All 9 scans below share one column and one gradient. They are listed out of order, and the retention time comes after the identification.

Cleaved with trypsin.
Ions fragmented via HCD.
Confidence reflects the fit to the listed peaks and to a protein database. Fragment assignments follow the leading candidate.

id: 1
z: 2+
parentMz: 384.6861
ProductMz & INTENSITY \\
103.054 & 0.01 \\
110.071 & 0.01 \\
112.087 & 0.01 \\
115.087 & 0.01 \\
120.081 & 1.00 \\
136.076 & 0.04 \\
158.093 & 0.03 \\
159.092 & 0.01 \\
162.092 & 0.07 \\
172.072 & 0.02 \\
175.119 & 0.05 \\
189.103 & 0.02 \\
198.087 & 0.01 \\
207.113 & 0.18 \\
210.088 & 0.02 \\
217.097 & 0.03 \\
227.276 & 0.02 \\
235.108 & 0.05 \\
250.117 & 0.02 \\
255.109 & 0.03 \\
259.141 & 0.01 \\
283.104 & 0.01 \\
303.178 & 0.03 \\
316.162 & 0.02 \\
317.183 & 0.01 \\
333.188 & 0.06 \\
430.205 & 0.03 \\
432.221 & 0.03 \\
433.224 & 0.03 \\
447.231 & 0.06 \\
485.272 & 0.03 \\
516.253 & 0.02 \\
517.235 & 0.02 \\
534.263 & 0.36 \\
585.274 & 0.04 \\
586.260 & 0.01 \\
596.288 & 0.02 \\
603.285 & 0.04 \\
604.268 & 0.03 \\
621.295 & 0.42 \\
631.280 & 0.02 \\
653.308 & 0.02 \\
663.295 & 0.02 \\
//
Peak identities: 175.119: y1+ | 333.188: y3+ | 447.231: y4+ | 534.263: y5+ | 621.295: y6+ | 235.108: b2+ | 158.093: y1-NH3+ | 259.141: y2-NH3+ | 316.162: y3-NH3+ | 430.205: y4-NH3+ | 516.253: y5-H2O+ | 517.235: y5-NH3+ | 603.285: y6-H2O+ | 604.268: y6-NH3+ | 217.097: b2-H2O+ | 207.113: a2+ | 172.072: internal NG | 112.087: immonium R-NH3 | 120.081: immonium F
Rank 1: FSSNGTR
Confidence in the match: 0.99
Elution time: 1.1 minutes

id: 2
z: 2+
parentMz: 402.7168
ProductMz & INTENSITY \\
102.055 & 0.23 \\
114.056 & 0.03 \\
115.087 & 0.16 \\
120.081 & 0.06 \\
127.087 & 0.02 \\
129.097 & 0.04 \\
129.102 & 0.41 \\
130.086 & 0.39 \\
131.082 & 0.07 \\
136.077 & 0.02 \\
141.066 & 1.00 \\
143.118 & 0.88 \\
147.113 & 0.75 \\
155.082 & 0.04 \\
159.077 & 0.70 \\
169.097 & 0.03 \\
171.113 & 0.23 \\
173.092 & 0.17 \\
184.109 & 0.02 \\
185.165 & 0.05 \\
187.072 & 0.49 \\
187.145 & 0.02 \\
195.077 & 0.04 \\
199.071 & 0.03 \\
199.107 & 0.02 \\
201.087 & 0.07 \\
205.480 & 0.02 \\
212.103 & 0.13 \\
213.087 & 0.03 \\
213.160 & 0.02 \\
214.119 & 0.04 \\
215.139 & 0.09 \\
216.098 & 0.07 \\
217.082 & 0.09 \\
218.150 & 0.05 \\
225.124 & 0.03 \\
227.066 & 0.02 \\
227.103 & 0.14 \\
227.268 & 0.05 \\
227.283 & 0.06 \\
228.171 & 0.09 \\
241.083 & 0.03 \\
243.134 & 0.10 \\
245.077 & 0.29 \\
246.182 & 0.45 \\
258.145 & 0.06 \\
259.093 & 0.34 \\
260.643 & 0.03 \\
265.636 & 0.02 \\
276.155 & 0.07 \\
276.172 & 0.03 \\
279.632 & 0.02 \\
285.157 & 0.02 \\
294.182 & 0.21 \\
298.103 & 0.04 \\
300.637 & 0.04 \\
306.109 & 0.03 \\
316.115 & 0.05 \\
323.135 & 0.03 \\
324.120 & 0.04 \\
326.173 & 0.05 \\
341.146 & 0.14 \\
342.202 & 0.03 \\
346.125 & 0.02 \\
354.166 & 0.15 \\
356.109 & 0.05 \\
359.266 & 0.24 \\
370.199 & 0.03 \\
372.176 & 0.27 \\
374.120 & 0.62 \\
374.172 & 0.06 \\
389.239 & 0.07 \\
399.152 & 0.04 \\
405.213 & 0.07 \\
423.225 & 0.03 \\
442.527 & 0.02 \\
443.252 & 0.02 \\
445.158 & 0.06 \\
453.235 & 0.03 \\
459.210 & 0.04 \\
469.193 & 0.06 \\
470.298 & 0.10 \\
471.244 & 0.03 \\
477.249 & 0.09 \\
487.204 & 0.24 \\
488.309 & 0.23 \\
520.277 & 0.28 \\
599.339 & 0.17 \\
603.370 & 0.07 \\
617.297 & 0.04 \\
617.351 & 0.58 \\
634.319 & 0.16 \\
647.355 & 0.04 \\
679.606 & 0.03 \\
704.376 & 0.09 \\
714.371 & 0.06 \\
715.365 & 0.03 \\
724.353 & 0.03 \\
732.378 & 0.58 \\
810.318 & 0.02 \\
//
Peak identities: 147.113: y1+ | 294.182: y2+ | 423.225: y3+ | 520.277: y4+ | 260.643: y4++ | 634.319: y5+ | 171.113: b2+ | 285.157: b3+ | 129.102: y1-H2O+ | 130.086: y1-NH3+ | 276.172: y2-H2O+ | 405.213: y3-H2O+ | 617.297: y5-NH3+ | 143.118: a2+ | 323.135: internal NPE-H2O | 341.146: internal NPE | 374.172: internal PEF | 102.055: immonium E | 120.081: immonium F
Rank 1: AVNPEFK
Confidence in the match: 0.98
Elution time: 11.1 minutes

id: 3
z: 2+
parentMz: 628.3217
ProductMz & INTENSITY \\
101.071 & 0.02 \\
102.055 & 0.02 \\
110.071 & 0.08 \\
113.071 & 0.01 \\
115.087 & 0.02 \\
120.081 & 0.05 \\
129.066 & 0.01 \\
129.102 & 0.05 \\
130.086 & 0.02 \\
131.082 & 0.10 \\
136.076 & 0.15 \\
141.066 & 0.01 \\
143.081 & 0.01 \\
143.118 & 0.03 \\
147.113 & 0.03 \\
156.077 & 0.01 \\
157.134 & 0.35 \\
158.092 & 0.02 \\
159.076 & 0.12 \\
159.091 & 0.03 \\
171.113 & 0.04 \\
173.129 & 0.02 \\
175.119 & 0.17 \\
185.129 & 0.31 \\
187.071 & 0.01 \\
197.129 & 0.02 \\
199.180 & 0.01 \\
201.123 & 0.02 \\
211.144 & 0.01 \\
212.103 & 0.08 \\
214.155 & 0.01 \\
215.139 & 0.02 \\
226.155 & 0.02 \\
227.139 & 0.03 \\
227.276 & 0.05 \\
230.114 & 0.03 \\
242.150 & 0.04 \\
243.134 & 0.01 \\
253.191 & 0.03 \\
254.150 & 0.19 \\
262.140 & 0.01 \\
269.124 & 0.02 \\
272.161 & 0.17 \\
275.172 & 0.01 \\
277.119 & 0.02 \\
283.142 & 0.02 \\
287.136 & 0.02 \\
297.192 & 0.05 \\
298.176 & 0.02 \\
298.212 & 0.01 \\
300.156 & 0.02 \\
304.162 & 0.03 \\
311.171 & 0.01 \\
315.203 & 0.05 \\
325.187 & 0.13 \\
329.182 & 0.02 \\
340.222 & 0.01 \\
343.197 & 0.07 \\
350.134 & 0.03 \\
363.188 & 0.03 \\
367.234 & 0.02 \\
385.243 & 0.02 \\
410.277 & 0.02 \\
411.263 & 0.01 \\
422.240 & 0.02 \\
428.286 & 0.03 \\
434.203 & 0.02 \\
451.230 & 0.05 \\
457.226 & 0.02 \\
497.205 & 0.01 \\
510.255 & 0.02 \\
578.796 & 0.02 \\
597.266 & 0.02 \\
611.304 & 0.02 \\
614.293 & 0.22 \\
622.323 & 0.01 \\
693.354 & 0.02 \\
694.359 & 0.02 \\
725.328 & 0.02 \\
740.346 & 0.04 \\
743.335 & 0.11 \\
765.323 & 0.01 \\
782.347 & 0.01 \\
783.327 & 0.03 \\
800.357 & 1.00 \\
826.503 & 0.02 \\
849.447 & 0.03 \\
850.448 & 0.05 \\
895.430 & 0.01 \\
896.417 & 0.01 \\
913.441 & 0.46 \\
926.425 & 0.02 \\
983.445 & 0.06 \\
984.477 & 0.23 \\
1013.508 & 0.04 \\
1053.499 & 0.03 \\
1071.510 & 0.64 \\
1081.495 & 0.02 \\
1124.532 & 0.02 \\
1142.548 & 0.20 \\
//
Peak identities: 175.119: y1+ | 304.162: y2+ | 451.230: y3+ | 614.293: y4+ | 743.335: y5+ | 800.357: y6+ | 913.441: y7+ | 457.226: y7++ | 984.477: y8+ | 1071.510: y9+ | 1142.548: y10+ | 185.129: b2+ | 272.161: b3+ | 343.197: b4+ | 158.092: y1-NH3+ | 287.136: y2-NH3+ | 434.203: y3-NH3+ | 597.266: y4-NH3+ | 725.328: y5-H2O+ | 782.347: y6-H2O+ | 783.327: y6-NH3+ | 895.430: y7-H2O+ | 896.417: y7-NH3+ | 1053.499: y9-H2O+ | 1124.532: y10-H2O+ | 254.150: b3-H2O+ | 325.187: b4-H2O+ | 157.134: a2+ | 315.203: a4+ | 131.082: internal AS-CO | 141.066: internal AS-H2O | 143.118: internal LG-CO | 159.076: internal AS | 171.113: internal LG | 187.071: internal GE | 212.103: internal ASA-H2O | 230.114: internal ASA | 242.150: internal ALG | 277.119: internal FE | 300.156: internal LGE | 329.182: internal SALG | 350.134: internal GEY | 497.205: internal GEYF | 102.055: immonium E | 120.081: immonium F | 136.076: immonium Y
Rank 1: LASALGEYFER
Confidence in the match: 0.99
Elution time: 43.3 minutes

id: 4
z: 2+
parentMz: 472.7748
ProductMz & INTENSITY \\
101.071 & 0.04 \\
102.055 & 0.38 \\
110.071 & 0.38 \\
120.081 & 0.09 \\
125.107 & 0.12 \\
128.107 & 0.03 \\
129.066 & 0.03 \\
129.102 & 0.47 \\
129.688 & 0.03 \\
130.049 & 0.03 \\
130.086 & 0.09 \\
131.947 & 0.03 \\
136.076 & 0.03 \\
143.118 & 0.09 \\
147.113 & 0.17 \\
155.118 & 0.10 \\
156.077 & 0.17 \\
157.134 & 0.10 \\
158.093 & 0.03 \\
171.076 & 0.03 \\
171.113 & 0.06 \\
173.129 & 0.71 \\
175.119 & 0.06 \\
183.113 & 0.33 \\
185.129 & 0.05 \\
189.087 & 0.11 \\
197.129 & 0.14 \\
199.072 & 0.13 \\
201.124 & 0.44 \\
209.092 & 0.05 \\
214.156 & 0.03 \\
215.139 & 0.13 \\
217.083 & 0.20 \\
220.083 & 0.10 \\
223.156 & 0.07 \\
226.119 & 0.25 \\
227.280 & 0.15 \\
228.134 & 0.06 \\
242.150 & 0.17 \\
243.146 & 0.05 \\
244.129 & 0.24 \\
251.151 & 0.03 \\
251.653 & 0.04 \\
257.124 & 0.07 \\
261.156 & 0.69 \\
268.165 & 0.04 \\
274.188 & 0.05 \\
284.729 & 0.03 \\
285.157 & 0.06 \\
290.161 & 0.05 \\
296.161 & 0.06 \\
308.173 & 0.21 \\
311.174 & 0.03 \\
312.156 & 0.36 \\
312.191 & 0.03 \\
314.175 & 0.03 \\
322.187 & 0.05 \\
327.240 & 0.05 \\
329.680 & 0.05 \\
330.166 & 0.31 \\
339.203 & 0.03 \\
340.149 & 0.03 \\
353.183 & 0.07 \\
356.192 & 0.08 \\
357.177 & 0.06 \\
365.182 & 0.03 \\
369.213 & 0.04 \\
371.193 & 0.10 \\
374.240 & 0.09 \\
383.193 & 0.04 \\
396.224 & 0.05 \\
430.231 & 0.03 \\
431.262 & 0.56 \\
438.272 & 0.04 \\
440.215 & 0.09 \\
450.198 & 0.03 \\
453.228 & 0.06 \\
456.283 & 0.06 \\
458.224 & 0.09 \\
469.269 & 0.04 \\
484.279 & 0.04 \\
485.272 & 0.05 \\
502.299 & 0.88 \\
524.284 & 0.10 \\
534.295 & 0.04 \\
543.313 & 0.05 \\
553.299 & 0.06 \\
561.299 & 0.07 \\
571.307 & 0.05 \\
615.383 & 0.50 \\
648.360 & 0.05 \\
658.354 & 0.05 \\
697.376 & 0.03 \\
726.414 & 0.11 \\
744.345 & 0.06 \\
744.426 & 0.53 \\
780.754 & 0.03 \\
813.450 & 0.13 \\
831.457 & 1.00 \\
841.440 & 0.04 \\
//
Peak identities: 147.113: y1+ | 261.156: y2+ | 374.240: y3+ | 431.262: y4+ | 502.299: y5+ | 251.653: y5++ | 615.383: y6+ | 744.426: y7+ | 831.457: y8+ | 201.124: b2+ | 330.166: b3+ | 571.307: b6+ | 129.102: y1-H2O+ | 130.086: y1-NH3+ | 243.146: y2-H2O+ | 244.129: y2-NH3+ | 485.272: y5-NH3+ | 726.414: y7-H2O+ | 813.450: y8-H2O+ | 183.113: b2-H2O+ | 312.156: b3-H2O+ | 553.299: b6-H2O+ | 173.129: a2+ | 543.313: a6+ | 101.071: internal AG-CO | 129.066: internal AG | 143.118: internal GL-CO | 157.134: internal LA-CO | 171.113: internal GL | 185.129: internal LA | 189.087: internal SE-CO | 199.072: internal SE-H2O | 217.083: internal SE | 228.134: internal LN | 242.150: internal LAG | 285.157: internal GLN | 356.192: internal AGLN | 371.193: internal ELAG | 102.055: immonium E
Rank 1: LSELAGLNK
Confidence in the match: 0.99
Elution time: 21.3 minutes

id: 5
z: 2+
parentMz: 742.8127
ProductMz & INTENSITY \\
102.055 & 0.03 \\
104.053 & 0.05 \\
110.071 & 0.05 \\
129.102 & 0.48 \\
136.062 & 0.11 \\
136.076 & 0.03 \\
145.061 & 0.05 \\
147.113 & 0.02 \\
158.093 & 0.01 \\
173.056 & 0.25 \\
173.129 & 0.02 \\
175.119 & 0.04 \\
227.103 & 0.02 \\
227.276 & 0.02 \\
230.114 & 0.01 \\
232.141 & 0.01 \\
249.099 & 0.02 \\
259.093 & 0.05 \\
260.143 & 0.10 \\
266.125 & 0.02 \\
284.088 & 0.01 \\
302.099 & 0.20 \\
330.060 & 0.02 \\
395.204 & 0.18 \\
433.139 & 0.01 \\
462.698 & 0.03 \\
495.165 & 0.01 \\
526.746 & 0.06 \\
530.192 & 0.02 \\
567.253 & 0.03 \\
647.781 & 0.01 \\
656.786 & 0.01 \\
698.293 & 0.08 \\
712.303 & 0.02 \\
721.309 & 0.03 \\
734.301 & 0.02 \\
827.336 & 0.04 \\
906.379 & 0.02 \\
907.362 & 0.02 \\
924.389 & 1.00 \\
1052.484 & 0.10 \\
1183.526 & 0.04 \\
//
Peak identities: 175.119: y1+ | 232.141: y2+ | 395.204: y3+ | 567.253: y5+ | 698.293: y6+ | 827.336: y7+ | 924.389: y8+ | 462.698: y8++ | 1052.484: y9+ | 526.746: y9++ | 1183.526: y10+ | 656.786: y11++ | 173.056: b1+ | 302.099: b2+ | 433.139: b3+ | 158.093: y1-NH3+ | 906.379: y8-H2O+ | 907.362: y8-NH3+ | 647.781: y11-H2O++ | 284.088: b2-H2O+ | 145.061: a1+ | 734.301: p-NH3++ | 227.103: internal PE | 260.143: internal MK | 530.192: internal PEMGD | 102.055: immonium E | 104.053: immonium M | 136.076: immonium Y
Rank 1: [+43.0058]-EEMKPEMGDYGR
Confidence in the match: 0.90
Elution time: 25.2 minutes

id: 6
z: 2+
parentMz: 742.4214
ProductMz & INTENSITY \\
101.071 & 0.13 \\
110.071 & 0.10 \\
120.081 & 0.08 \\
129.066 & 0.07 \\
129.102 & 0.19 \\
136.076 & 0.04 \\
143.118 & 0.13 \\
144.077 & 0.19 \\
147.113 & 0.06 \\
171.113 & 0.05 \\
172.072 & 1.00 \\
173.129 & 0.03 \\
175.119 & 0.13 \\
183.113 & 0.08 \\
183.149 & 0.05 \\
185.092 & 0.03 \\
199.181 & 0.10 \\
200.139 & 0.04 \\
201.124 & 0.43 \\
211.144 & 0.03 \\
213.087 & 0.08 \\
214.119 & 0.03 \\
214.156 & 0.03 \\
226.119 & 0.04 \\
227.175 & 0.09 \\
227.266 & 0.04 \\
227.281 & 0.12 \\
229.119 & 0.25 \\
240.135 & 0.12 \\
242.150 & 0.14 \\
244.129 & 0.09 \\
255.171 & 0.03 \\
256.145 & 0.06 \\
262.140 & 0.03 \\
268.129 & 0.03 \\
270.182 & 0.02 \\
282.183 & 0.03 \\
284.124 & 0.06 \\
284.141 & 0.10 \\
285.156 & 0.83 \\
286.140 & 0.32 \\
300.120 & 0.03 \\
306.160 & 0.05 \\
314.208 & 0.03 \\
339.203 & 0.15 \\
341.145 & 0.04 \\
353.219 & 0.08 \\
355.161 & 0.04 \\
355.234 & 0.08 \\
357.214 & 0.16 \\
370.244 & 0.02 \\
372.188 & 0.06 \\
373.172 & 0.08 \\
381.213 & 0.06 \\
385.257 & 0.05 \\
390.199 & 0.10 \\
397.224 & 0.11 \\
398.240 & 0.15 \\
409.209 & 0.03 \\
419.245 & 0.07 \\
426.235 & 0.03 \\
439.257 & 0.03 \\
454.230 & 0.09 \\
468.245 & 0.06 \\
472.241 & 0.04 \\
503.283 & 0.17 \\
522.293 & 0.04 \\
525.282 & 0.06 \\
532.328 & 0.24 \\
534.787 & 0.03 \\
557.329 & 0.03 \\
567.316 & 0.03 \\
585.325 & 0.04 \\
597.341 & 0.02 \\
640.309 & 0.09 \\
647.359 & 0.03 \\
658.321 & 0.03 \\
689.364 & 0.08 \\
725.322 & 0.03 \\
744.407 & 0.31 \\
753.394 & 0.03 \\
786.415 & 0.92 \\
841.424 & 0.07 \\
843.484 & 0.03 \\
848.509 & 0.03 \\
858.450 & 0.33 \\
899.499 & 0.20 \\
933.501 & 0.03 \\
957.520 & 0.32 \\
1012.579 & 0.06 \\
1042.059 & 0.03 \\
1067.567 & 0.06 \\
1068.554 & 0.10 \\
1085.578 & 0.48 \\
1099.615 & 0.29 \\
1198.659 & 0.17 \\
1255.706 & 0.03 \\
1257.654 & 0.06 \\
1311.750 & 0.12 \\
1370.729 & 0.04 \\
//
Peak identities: 147.113: y1+ | 262.140: y2+ | 390.199: y3+ | 503.283: y4+ | 689.364: y5+ | 786.415: y6+ | 899.499: y7+ | 1012.579: y8+ | 1099.615: y9+ | 1255.706: y11+ | 1370.729: y12+ | 229.119: b2+ | 286.140: b3+ | 472.241: b5+ | 585.325: b6+ | 129.102: y1-H2O+ | 244.129: y2-H2O+ | 372.188: y3-H2O+ | 373.172: y3-NH3+ | 268.129: b3-H2O+ | 454.230: b5-H2O+ | 567.316: b6-H2O+ | 201.124: a2+ | 557.329: a6+ | 314.208: internal SLL | 357.214: internal GVSL | 397.224: internal LPW | 525.282: internal PWLQ | 640.309: internal PWLQD | 101.071: immonium Q
Rank 1: LDGVSLLPWLQDK
Confidence in the match: 0.90
Elution time: 74.3 minutes

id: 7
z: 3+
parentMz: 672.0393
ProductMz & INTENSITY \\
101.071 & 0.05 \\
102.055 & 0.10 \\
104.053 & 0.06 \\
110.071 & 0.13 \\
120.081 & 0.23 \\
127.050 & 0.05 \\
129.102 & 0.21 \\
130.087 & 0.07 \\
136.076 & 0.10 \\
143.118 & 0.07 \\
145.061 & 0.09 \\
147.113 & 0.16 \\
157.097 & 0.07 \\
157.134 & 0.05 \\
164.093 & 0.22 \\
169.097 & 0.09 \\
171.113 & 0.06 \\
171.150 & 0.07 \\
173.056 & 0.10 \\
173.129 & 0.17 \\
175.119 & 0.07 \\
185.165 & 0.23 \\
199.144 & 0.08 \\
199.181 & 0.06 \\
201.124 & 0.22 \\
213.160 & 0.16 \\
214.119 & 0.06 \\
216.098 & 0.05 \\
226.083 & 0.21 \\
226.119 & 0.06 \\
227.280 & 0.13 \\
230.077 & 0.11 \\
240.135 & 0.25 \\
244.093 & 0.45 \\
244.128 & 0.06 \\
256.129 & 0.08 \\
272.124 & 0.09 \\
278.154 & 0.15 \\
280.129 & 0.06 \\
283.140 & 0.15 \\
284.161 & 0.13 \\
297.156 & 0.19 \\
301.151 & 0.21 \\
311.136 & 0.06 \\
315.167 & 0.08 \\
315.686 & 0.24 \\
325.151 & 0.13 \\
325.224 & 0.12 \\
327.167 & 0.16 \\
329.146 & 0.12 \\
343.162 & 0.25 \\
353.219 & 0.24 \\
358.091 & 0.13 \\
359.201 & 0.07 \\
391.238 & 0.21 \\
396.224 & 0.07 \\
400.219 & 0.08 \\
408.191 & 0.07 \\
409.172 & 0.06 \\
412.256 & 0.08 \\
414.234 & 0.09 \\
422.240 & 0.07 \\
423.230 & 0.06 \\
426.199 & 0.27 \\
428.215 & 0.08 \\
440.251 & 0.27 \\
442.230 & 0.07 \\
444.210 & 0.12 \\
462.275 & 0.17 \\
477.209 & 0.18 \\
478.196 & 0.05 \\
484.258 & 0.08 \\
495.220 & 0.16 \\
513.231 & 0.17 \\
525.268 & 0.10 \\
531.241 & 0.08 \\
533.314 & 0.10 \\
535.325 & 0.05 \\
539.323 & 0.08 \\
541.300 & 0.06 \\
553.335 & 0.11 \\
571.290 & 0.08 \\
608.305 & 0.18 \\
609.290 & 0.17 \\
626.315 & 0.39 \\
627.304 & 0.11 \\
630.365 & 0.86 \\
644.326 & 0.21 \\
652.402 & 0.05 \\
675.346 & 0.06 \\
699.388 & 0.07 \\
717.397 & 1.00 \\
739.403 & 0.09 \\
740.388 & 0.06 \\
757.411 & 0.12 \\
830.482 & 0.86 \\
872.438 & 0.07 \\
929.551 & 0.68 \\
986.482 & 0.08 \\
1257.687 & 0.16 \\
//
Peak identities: 147.113: y1+ | 278.154: y2+ | 391.238: y3+ | 462.275: y4+ | 533.314: y5+ | 630.365: y6+ | 315.686: y6++ | 717.397: y7+ | 359.201: y7++ | 830.482: y8+ | 929.551: y9+ | 1257.687: y13+ | 244.093: b2+ | 343.162: b3+ | 444.210: b4+ | 531.241: b5+ | 644.326: b6+ | 757.411: b7+ | 986.482: b10+ | 129.102: y1-H2O+ | 130.087: y1-NH3+ | 699.388: y7-H2O+ | 226.083: b2-H2O+ | 325.151: b3-H2O+ | 426.199: b4-H2O+ | 513.231: b5-H2O+ | 626.315: b6-H2O+ | 627.304: b6-NH3+ | 739.403: b7-H2O+ | 740.388: b7-NH3+ | 102.055: a1+ | 216.098: a2+ | 315.167: a3+ | 143.118: internal IG-CO | 145.061: internal GN[+0.9840]-CO | 157.097: internal GV | 169.097: internal PA | 171.113: internal IG | 171.150: internal VV-CO | 173.056: internal GN[+0.9840] | 173.129: internal VT-CO | 185.165: internal VL-CO | 199.144: internal VV | 201.124: internal VT | 213.160: internal VL | 214.119: internal NV | 230.077: internal GN[+0.9840]G | 240.135: internal PAA | 256.129: internal SPA | 272.124: internal N[+0.9840]GV | 327.167: internal SPAA | 329.146: internal GN[+0.9840]GV | 353.219: internal PAAL | 484.258: internal PAALM | 104.053: immonium M
Rank 1: ENVTSIIGN[+0.9840]GVVLSPAALMK
Confidence in the match: 0.95
Elution time: 73.8 minutes

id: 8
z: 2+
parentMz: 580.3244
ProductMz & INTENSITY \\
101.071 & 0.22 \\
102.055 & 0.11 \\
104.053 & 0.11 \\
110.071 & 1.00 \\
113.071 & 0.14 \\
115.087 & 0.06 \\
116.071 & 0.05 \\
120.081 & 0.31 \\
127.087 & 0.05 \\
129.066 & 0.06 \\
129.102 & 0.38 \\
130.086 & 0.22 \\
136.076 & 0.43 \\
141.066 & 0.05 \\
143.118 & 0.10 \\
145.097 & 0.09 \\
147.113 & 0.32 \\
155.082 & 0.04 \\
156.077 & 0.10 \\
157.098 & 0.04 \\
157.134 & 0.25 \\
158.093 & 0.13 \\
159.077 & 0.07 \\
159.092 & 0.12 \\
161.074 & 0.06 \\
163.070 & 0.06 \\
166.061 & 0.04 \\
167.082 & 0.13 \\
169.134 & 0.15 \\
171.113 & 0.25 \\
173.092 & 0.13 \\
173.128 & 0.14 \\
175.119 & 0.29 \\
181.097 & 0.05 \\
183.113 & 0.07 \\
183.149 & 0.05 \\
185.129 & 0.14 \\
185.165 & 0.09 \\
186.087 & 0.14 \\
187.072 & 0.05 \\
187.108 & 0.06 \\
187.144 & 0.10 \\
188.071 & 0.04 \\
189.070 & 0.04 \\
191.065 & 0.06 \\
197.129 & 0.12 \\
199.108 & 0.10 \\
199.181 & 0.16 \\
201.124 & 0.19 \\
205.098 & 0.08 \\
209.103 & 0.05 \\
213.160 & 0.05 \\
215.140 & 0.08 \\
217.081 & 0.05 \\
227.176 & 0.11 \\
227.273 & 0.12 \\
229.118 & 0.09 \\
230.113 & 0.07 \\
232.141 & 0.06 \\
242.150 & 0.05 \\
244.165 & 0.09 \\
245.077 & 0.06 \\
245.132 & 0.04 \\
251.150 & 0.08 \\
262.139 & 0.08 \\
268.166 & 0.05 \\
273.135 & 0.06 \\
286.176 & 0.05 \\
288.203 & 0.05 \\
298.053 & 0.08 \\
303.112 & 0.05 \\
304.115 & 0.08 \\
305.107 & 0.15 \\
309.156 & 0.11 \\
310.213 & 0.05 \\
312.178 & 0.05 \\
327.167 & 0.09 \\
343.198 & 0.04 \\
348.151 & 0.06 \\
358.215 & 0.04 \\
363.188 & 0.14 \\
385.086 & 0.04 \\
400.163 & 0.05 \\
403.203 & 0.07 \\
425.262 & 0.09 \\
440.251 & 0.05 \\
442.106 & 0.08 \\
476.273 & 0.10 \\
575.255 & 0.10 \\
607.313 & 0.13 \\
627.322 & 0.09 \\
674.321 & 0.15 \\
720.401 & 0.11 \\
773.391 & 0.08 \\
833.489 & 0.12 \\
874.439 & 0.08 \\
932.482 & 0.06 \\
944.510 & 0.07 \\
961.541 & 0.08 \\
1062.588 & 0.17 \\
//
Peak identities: 147.113: y1+ | 262.139: y2+ | 363.188: y3+ | 476.273: y4+ | 607.313: y5+ | 720.401: y6+ | 833.489: y7+ | 961.541: y8+ | 1062.588: y9+ | 199.108: b2+ | 327.167: b3+ | 440.251: b4+ | 129.102: y1-H2O+ | 130.086: y1-NH3+ | 944.510: y8-NH3+ | 181.097: b2-H2O+ | 309.156: b3-H2O+ | 171.113: a2+ | 343.198: internal TQL | 358.215: internal LLM | 101.071: immonium Q | 104.053: immonium M
Rank 1: PTQLLMLTDK
Confidence in the match: 0.99
Elution time: 38.6 minutes

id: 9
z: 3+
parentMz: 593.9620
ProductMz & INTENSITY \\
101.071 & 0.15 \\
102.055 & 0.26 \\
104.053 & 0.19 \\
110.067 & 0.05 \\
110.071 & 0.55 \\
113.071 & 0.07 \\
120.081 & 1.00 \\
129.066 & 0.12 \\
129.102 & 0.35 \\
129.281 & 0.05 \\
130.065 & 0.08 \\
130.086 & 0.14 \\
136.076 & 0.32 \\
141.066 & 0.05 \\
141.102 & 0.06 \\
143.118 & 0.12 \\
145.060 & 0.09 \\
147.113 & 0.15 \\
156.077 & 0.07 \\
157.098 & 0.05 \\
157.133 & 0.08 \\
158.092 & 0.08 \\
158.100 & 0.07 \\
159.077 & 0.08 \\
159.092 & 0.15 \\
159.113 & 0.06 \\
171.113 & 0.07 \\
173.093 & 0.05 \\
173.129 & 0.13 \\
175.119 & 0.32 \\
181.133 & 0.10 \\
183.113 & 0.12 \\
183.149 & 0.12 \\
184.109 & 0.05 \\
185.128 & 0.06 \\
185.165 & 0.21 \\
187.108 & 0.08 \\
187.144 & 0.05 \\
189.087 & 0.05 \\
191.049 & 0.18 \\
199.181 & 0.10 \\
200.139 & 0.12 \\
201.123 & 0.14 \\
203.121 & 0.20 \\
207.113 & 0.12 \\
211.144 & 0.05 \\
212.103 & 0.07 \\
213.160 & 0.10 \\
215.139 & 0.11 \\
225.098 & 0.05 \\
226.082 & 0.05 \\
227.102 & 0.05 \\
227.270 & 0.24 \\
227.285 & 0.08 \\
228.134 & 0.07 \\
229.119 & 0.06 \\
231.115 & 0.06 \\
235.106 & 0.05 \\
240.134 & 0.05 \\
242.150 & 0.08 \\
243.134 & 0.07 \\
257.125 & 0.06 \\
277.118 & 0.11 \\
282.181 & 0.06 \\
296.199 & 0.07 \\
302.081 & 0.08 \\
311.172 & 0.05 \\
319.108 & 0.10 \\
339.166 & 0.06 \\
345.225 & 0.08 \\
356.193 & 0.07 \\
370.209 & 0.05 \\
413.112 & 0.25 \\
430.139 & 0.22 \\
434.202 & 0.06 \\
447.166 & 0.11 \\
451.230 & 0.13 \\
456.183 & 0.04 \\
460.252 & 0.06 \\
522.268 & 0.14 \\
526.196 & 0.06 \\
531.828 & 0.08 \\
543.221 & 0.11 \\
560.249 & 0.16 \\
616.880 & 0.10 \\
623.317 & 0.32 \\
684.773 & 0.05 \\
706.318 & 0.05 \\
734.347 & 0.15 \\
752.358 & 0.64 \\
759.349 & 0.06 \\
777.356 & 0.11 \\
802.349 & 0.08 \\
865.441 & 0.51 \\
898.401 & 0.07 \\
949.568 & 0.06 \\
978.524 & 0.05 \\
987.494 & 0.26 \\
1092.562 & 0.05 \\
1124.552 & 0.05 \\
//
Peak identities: 175.119: y1+ | 451.230: y3+ | 522.268: y4+ | 623.317: y5+ | 752.358: y6+ | 865.441: y7+ | 978.524: y8+ | 1092.562: y9+ | 191.049: b1+ | 319.108: b2+ | 447.166: b3+ | 560.249: b4+ | 802.349: b6+ | 158.092: y1-NH3+ | 434.202: y3-NH3+ | 734.347: y6-H2O+ | 302.081: b2-NH3+ | 430.139: b3-NH3+ | 543.221: b4-NH3+ | 898.401: b7-NH3+ | 356.193: internal LQN | 370.209: internal QQL | 101.071: immonium Q | 102.055: immonium E | 104.053: immonium M | 120.081: immonium F
Rank 1: [+43.0058]-M[+15.9949]QQLQNIIETAFER
Confidence in the match: 0.90
Elution time: 81.4 minutes